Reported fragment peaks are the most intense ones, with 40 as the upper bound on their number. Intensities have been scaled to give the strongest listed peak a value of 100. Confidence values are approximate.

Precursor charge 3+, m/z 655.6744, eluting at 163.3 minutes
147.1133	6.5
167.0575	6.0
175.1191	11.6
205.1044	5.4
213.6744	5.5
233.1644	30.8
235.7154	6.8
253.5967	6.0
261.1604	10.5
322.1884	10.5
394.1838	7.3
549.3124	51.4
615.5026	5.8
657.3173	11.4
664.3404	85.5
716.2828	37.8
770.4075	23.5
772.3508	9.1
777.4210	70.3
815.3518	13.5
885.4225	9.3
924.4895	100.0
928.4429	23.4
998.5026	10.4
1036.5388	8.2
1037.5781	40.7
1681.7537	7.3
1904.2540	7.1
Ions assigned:
175.1191 y1
233.1644 internal LF-CO
261.1604 internal LF
322.1884 y2
549.3124 y4
664.3404 y5
716.2828 b6
777.4210 y6
815.3518 b7
924.4895 y7
928.4429 b8
1037.5781 y8
Hits:
1) [+43.0058]-DKEGQDVLLFIDNIFR	70%
Measured neutral mass: 1964.001 Da

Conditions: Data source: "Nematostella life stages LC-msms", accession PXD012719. Sample origin: Nematostella vectensis. Enzyme: trypsin. Which instrument and fragmentation? Q Exactive and HCD.